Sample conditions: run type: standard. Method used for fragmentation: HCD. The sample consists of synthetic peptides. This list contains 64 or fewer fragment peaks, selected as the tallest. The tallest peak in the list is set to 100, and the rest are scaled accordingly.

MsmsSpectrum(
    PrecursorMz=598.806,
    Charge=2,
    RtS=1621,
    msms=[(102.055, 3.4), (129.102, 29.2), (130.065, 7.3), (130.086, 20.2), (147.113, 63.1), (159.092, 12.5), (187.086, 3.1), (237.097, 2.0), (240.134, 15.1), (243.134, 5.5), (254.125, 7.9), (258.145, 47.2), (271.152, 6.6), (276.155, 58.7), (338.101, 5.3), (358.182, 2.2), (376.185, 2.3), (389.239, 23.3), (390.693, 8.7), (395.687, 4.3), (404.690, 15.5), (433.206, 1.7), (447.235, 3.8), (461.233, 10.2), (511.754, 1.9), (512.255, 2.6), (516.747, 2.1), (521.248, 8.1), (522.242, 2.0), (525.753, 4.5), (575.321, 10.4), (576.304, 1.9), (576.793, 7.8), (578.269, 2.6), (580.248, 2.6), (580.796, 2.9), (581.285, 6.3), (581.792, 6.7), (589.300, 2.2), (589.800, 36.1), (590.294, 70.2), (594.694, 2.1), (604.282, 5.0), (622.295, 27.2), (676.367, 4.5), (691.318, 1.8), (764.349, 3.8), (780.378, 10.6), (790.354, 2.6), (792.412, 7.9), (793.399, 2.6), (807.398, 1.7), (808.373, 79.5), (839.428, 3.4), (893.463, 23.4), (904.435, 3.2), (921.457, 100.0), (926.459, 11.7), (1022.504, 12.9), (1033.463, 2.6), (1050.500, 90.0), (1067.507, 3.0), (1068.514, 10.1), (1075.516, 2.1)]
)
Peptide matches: {"NRSYTWLEK": "confident"}
Explained intensity: 86%
Order taken from the database: N1-R2
Identified fragments: 147.113 = y1, 276.155 = y2, 389.239 = y3, 575.321 = y4, 676.367 = y5, 839.428 = y6, 926.459 = y7, 271.152 = b2, 358.182 = b3, 521.248 = b4, 622.295 = b5, 808.373 = b6, 404.690 = b6++, 921.457 = b7, 461.233 = b7++, 1050.500 = b8, 525.753 = b8++, 129.102 = y1-H2O, 130.086 = y1-NH3, 258.145 = y2-H2O, 254.125 = b2-NH3, 604.282 = b5-H2O, 395.687 = b6-H2O++, 904.435 = b7-NH3, 516.747 = b8-H2O++, 780.378 = a6, 893.463 = a7, 1022.504 = a8, 589.800 = p-H2O++, 590.294 = p-NH3++, 243.134 = LE internal, 102.055 = imm E, 159.092 = imm W